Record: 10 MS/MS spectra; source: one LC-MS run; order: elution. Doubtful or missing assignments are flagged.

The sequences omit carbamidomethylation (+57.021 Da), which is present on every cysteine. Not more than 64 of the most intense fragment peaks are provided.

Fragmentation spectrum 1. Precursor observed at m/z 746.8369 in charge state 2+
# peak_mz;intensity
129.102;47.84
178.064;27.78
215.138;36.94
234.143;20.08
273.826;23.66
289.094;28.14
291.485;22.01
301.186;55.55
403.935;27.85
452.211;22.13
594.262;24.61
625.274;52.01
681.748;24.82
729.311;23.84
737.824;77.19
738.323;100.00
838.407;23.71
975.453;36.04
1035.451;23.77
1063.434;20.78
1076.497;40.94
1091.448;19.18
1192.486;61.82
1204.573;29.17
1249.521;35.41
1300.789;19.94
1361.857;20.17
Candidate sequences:
1. CQQTHCIIEGPK + a sodium ion in place of a proton (+21.982 Da) (site open) (confidence 0.90)
Ions assigned: y3 (301.19); y4 (452.21); y7 (838.41); y8 (975.45); y9 (1076.50); y10 (1204.57); b2 (289.09); b9 (1192.49); b10 (1249.52); y1-H2O (129.10); prec-H2O^2 (737.82); prec-NH3^2 (738.32)

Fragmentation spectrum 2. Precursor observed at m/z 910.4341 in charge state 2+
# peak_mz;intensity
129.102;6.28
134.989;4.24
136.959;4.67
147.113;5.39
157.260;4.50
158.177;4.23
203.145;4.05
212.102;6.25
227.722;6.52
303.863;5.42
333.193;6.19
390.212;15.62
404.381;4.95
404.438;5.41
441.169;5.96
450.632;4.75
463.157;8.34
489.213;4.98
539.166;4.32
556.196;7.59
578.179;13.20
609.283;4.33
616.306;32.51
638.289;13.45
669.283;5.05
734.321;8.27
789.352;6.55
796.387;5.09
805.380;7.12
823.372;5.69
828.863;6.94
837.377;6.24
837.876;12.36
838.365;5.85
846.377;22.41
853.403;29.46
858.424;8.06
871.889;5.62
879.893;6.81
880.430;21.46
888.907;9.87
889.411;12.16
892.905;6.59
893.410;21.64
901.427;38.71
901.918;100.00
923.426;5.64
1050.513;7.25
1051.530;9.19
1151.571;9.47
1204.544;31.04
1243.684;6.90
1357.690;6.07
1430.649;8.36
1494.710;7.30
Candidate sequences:
1. NPNDDLTAVGGKPEGWK, carrying a sodium ion in place of a proton (+21.982 Da) at an undetermined site (confidence 0.90)
Ions assigned: y1 (147.11); y2 (333.19); y3 (390.21); y5 (638.29); y8 (880.43); y11 (1151.57); y14 (1494.71); y16^2 (853.40); b2 (212.10); b4 (441.17); b5 (556.20); b6 (669.28); b14 (1430.65); b16^2 (837.38); y1-H2O (129.10); y15-NH3^2 (796.39); b5-NH3 (539.17); b8-H2O (823.37); b9-NH3 (923.43); b16-NH3^2 (828.86); prec-H2O^2 (901.43); prec-NH3^2 (901.92); b16^2 M+1 (837.88)

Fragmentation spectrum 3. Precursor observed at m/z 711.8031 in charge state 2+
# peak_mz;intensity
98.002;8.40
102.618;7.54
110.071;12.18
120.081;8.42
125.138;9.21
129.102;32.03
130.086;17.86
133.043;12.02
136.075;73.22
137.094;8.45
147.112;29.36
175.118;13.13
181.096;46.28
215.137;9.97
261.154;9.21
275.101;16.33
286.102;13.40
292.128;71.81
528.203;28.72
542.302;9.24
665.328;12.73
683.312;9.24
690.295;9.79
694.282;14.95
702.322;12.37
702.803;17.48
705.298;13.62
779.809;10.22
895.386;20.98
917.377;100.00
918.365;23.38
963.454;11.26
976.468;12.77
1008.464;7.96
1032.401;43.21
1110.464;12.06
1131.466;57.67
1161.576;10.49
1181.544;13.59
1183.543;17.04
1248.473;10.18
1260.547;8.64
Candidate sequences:
1. YQVDPDACFSAK with a sodium ion in place of a proton (+21.982 Da) (unlocalised) (confidence 0.40)
Ions assigned: y1 (147.11); y6 (683.31); y8 (895.39); y9 (1032.40); y10 (1131.47); b2 (292.13); b4 (528.20); y1-H2O (129.10); y1-NH3 (130.09); b2-NH3 (275.10); immonium F (120.08); immonium C(cam) (133.04); immonium Y (136.08)

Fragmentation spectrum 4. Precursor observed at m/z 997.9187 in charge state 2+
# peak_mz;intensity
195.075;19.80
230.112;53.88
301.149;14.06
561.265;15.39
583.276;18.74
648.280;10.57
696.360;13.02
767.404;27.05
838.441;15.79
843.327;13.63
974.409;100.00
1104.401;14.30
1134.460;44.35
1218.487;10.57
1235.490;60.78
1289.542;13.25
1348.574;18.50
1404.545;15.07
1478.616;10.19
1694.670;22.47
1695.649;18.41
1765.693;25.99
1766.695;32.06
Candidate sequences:
1. TQAGCEITCPDNSHYEL (confidence 0.90)
PTMs: only the fixed ones; Molecular formula: C81H123N23O32S2; Precursor mass error: +4.1 ppm; Protein match: Mucin-2 (Fcgbp, E9Q9C6)
Ions assigned: y4 (561.27); y8 (974.41); y10 (1235.49); y11 (1348.57); y14 (1694.67); y15 (1765.69); b2 (230.11); b3 (301.15); y15 M+1 (1766.70)

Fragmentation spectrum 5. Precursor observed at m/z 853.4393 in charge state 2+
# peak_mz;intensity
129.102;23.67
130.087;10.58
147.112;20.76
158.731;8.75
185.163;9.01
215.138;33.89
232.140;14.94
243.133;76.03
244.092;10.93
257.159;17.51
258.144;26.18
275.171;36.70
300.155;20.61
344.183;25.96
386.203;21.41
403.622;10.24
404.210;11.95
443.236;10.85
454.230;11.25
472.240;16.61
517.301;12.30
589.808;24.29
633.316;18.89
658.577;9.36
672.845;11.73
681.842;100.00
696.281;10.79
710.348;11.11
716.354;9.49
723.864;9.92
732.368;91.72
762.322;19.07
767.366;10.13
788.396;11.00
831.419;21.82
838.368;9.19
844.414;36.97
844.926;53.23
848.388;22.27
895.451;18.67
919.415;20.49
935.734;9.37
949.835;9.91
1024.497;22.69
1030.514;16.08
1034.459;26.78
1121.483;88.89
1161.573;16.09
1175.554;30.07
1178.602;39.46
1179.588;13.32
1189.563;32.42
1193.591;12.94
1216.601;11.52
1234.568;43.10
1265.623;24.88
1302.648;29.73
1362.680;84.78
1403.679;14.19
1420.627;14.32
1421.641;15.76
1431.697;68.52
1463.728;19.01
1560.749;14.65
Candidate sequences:
1. LETPSPDTNLVLEQK with a sodium ion in place of a proton (+21.982 Da) (unlocalised) (confidence 0.90)
Protein match: EP1 (Lypd8l, Q6YI28)
Ions assigned: y1 (147.11); y2 (275.17); y3 (404.21); y4 (517.30); y10 (1178.60); y10^2 (589.81); y11 (1265.62); y11^2 (633.32); y12 (1362.68); y12^2 (681.84); y13 (1463.73); y13^2 (732.37); b2 (243.13); b3 (344.18); b7 (762.32); b11 (1189.56); b12 (1302.65); b13 (1431.70); y1-H2O (129.10); y1-NH3 (130.09); y2-H2O (257.16); y2-NH3 (258.14); y3-H2O (386.20); y10-NH3 (1161.57); y12-H2O^2 (672.85); y13-NH3^2 (723.86); a2 (215.14); prec-H2O^2 (844.41); prec-NH3^2 (844.93)

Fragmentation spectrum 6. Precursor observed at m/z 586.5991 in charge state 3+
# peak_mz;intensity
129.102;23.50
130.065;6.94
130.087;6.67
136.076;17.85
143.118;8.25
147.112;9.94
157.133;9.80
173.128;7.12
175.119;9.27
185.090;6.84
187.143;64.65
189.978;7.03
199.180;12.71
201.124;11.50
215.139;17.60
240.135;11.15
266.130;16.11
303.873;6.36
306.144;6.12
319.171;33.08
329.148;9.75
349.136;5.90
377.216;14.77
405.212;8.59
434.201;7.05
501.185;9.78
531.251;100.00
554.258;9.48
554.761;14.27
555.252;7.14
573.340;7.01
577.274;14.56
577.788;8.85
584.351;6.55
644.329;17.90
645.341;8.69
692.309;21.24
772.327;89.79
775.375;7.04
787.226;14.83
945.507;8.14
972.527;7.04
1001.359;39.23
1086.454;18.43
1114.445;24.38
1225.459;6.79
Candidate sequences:
1. TLCMESEQILPDGSR, carrying a sodium ion in place of a proton (+21.982 Da) at an undetermined site (confidence 0.90)
Ions assigned: y1 (175.12); y3 (319.17); y4 (434.20); y5 (531.25); y5^2 (266.13); y6 (644.33); y12^2 (692.31); y13^2 (772.33); b2 (215.14); b8 (1001.36); b9 (1114.45); a2 (187.14); a9 (1086.45)

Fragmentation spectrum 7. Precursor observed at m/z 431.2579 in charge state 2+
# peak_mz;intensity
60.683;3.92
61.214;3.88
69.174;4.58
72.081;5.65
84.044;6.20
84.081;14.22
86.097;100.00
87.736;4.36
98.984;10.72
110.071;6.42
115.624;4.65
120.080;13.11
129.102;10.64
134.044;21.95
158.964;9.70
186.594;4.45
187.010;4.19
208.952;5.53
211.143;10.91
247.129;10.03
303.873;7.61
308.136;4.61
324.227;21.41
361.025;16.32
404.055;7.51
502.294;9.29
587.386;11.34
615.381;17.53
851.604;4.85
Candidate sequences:
1. KYPLLLD (confidence 0.85)
PTMs: none; Molecular formula: C42H68N8O11; Precursor mass error: +0.6 ppm
Ions assigned: y1 (134.04); y2 (247.13); b4 (502.29); b5 (615.38); internal PL (211.14); internal PLL (324.23); immonium K-NH3 (84.08); immonium L/I (86.10)

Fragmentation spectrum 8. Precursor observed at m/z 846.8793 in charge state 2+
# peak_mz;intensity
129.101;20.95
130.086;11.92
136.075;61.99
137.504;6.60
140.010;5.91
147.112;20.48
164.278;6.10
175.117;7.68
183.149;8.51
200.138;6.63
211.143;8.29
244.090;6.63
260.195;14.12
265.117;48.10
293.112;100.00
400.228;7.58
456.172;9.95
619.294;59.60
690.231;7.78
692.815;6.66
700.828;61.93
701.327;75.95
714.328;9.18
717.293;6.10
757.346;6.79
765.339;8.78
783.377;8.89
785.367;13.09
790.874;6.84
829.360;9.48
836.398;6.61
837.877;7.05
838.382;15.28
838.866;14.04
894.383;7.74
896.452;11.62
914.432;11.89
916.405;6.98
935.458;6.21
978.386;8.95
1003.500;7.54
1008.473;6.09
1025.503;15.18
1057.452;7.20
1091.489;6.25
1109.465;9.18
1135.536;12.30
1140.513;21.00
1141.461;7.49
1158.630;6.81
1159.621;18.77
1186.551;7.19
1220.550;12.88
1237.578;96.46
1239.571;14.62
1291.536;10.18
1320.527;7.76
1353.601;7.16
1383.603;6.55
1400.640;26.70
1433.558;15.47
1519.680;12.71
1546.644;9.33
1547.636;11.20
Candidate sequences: no peptide assigned

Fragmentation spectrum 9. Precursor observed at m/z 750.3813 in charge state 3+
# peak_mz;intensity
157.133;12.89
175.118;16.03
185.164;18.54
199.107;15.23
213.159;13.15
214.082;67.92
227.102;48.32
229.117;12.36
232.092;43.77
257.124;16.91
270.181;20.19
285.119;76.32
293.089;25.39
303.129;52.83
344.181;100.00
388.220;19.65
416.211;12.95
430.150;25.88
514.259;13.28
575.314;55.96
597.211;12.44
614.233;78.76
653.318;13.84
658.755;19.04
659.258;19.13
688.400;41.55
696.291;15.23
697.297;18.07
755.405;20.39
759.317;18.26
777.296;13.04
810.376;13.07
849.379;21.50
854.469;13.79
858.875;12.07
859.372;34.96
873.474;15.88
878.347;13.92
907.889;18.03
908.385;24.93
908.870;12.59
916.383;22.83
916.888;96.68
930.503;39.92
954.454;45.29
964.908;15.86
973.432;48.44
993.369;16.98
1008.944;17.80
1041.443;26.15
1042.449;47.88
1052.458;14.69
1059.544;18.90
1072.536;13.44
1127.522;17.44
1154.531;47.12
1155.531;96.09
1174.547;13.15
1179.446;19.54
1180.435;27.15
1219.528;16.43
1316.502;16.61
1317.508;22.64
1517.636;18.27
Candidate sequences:
1. LVGAPPGYVGYEEGGQLSEAVR with an M+1 precursor (confidence 0.80)
Ions assigned: y1 (175.12); y18^2 (954.45); b2 (213.16); b3 (270.18); b8 (755.41); b9 (854.47); y10-H2O^2 (514.26); a2 (185.16)

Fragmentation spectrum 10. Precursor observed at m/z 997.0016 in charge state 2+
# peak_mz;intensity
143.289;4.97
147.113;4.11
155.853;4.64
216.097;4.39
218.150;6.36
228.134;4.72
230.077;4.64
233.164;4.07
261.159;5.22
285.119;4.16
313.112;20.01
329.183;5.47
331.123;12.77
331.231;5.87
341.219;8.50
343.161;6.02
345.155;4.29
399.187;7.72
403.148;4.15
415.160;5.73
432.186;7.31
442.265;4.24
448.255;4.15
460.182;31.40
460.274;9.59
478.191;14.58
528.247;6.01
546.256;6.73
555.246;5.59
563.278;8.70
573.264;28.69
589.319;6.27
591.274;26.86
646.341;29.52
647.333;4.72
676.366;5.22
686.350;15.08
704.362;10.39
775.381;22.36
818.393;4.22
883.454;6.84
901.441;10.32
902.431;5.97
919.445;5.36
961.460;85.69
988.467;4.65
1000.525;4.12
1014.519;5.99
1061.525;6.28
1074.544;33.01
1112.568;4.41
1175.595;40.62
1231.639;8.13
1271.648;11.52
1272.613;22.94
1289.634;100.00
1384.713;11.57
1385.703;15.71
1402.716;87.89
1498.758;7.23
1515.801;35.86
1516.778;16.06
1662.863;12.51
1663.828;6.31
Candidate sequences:
1. AFDSGIIPMEFVNKM(ox)KK, carrying a sodium ion in place of a proton (+21.982 Da) at an undetermined site (confidence 0.35)
Ions assigned: y1 (147.11); y10 (1289.63); y11 (1402.72); y12 (1515.80); b5 (478.19); b6 (591.27); b7 (704.36); y10-NH3 (1272.61); y11-H2O (1384.71); y11-NH3 (1385.70); y12-NH3 (1498.76); b5-H2O (460.18); b6-H2O (573.26); b7-H2O (686.35); a6 (563.28); a7 (676.37)

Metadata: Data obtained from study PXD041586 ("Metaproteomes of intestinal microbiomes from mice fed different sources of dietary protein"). Experimental condition: strain: C57BL/6J; material: feces; treatment: 20% casein protein diet. Proteolysis: trypsin. Mass spectrometer: Q Exactive HF. Fragmentation method: HCD.